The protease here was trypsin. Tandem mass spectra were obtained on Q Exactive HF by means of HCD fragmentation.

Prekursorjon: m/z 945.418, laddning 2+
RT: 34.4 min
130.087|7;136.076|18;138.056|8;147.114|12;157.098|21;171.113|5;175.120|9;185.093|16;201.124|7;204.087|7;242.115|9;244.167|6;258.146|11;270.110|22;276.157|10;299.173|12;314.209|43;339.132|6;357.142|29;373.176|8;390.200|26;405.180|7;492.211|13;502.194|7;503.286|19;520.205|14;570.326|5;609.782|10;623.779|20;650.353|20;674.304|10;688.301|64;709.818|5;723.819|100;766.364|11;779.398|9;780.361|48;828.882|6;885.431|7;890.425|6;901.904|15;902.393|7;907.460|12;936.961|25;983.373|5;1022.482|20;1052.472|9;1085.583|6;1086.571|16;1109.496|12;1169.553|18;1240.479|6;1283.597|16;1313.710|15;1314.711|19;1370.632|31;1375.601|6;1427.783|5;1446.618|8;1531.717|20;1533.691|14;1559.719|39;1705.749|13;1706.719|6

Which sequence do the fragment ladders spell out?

Precursor m/z 945.418 at 2+ works out to 1888.821 Da neutral mass.

y-ion ladder, read starting at the C-terminus, from H2O plus a proton (19.018):
y1 147.114: +128.096 = K
y2 276.157: +129.043 = E
y3 390.200: +114.043 = N
y4 503.286: +113.086 = L/I
y5 650.353: +147.067 = F
y6 779.398: +129.045 = E
y7 907.460: +128.062 = Q
y8 1022.482: +115.022 = D
y9 1169.553: +147.071 = F
y10 1283.597: +114.044 = N
y11 1370.632: +87.035 = S
y12 1533.691: +163.059 = Y
y14 1705.749: +172.058 = a mass that would fit D + G
From the last y ion up to MH+: 184.08 = a mass that would fit P + S

Series: b; read from: N-terminus; start: a proton (1.007):
b2 185.093: +184.086 = a mass that would fit P + S
b3 242.115: +57.022 = G
b4 357.142: +115.027 = D
b5 520.205: +163.063 = Y
b(n) 983.373: +463.168 = a gap of unknown composition
b(n) 1240.479: +257.106 = a mass that would fit A + W, or E + Q

Sequence with mass gaps: <184.086>GDYSNFDQEFLNEK. Each L may be isoleucine.

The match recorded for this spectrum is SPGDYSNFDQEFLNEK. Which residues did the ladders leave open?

SP weighs 184.085, for the gap of 184.086.
Whole peptide: calculated 1888.812 Da, measured 1888.821.

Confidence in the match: high
Labelled peaks: y1-NH3 (130.09); imm. Y (136.08); y1 (147.11); a2 (157.10); b2 (185.09); b3 (242.12); y2-H2O (258.15); int. PGD (270.11); y2 (276.16); b4-H2O (339.13); b4 (357.14); y3-NH3 (373.18); y3 (390.20); int. QEF (405.18); a5 (492.21); b5-H2O (502.19); y4 (503.29); b5 (520.21); y5 (650.35); y6 (779.40); y7-NH3 (890.43); y15 2+ (901.90); y7 (907.46); b9 (983.37); y8 (1022.48); y9 (1169.55); b11 (1240.48); y10 (1283.60); y11 (1370.63); y12 (1533.69); y14 (1705.75)